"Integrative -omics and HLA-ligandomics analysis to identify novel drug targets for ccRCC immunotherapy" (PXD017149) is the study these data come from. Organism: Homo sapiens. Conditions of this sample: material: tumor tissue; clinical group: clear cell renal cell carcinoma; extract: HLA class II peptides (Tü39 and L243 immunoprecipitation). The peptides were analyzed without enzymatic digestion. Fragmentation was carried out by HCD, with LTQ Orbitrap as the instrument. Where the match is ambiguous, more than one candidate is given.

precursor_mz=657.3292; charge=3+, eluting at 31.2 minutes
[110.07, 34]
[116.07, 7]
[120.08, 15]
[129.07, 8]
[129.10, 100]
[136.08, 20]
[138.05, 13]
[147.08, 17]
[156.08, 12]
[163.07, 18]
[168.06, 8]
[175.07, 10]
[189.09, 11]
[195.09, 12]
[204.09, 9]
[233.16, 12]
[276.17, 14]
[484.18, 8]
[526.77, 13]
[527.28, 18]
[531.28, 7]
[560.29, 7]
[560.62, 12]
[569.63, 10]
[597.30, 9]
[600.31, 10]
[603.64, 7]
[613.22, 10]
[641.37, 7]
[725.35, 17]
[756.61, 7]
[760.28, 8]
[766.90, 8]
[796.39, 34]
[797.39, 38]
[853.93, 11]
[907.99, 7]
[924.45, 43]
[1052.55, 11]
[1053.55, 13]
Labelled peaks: y2 +SG at 163.07; b2 +SS at 175.07; b5 +DGH at 484.18; b6 +E at 613.22; b7 +F at 760.28; b14 2+ at 797.39; b15 2+ +L at 853.93; a2 at 147.08; imm(H) at 110.07; imm(F) at 120.08
Interpretation: SSDGHEFIVKREHALTSG
Probability: 0.90
Lower-ranked matches: none close
PTMs: none
Chemical formula: C84H132N26O29
Mass error: +0.2 ppm
Explained intensity: 26%
Bonds covered: 7 of 17
Protein match: Elongin-C (ELOC, Q15369)
Location: 23-40
Precursor neutral mass: 1968.966 Da
Order not shown by the fragments: D3-H5, I8-A14, S17-G18